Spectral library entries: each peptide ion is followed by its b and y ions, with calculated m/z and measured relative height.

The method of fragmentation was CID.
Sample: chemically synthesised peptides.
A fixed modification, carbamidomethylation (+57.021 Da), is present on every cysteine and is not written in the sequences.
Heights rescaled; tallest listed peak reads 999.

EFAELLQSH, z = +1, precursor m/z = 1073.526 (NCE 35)
348.155	57	b3
371.167	241	y3
477.198	92	b4
484.251	574	y4
590.282	310	b5
597.336	666	y5
703.366	838	b6
726.378	333	y6
797.415	448	y7
831.425	562	b7
918.457	999	b8
944.484	276	y8

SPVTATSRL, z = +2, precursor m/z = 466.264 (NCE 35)
185.092	130	b2
284.160	290	b3
288.203	50	y2
374.222	140	y7^2
375.235	170	y3
385.208	230	b4
400.717	599	b8^2
422.748	230	y8^2
456.245	110	b5
476.283	500	y4
547.320	639	y5
557.293	50	b6
648.367	999	y6
747.436	250	y7
800.426	50	b8

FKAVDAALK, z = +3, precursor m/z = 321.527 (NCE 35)
147.113	170	y1
166.121	90	y3^2
201.639	230	y4^2
223.642	60	b4^2
259.153	330	y5^2
260.197	619	y2
276.171	130	b2
281.155	999	b5^2
308.687	40	y6^2
316.674	20	b6^2
331.234	789	y3
344.205	30	y7^2
347.208	60	b3
352.192	160	b7^2
402.271	689	y4
408.253	230	y8^2
408.734	200	b8^2
446.276	150	b4
517.298	230	y5
561.303	210	b5
632.340	90	b6

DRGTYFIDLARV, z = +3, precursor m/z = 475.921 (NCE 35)
229.658	80	y4^2
272.135	10	b2
274.187	100	y2
287.171	70	y5^2
329.157	20	b3
343.713	240	y6^2
345.224	609	y3
370.672	210	b6^2
417.248	380	y7^2
427.214	979	b7^2
430.204	40	b4
458.309	719	y4
484.727	150	b8^2
498.779	30	y8^2
541.269	350	b9^2
549.303	20	y9^2
573.336	999	y5
576.788	100	b10^2
577.814	20	y10^2
593.268	100	b5
654.838	739	b11^2
655.864	140	y11^2
686.420	140	y6
740.336	470	b6
833.488	70	y7
853.420	90	b7
968.447	100	b8

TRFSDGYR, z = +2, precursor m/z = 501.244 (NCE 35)
175.119	80	y1
258.156	30	b2
395.204	999	y3
405.224	20	b3
450.720	30	y7^2
492.257	260	b4
510.231	30	y4
597.263	80	y5
607.283	889	b5
664.305	50	b6
744.331	170	y6
827.368	80	b7

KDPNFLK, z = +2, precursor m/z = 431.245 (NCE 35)
147.113	50	y1
244.129	120	b2
260.197	30	y2
309.684	20	y5^2
358.192	10	b6^2
367.198	20	y6^2
407.265	20	y3
521.308	10	y4
602.293	50	b5
618.361	999	y5
715.377	150	b6
733.388	549	y6

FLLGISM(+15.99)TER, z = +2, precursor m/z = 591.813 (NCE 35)
261.160	310	b2
304.162	30	y2
374.244	110	b3
376.684	20	y6^2
405.209	60	y3
431.265	190	b4
461.737	869	y8^2
518.279	60	y9^2
544.349	370	b5
552.245	110	y4
631.381	40	b6
639.277	999	y5
752.361	190	y6
778.417	30	b7
809.382	779	y7
879.464	20	b8
922.466	599	y8
1008.507	30	b9

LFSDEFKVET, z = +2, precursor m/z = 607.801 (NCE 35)
249.108	100	y2
312.174	10	y5^2
348.192	170	b3
376.695	10	y6^2
463.219	130	b4
476.271	230	y4
477.724	50	y8^2
483.750	70	b8^2
548.271	999	b9^2
592.261	190	b5
623.340	290	y5
739.330	210	b6
752.383	130	y6
867.425	500	b7
954.441	10	y8
966.493	549	b8
1095.536	709	b9

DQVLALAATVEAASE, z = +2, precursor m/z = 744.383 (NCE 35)
235.092	100	y2
244.093	60	b2
306.130	50	y3
343.161	90	b3
377.167	90	y4
456.245	140	b4
506.209	370	y5
527.282	220	b5
605.278	340	y6
640.366	809	b6
706.325	899	y7
711.404	629	b7
777.362	639	y8
782.441	799	b8
848.400	999	y9
883.488	370	b9
961.484	330	y10
982.557	170	b10
1032.521	230	y11
1111.599	110	b11
1145.605	100	y12
1182.636	120	b12
1244.673	40	y13
1253.674	330	b13
1340.706	110	b14

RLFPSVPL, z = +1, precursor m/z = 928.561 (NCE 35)
270.192	50	b2
328.223	20	y3
417.261	330	b3
512.308	240	y5
514.314	100	b4
601.346	699	b5
659.376	200	y6
700.414	999	b6
772.460	70	y7
797.467	330	b7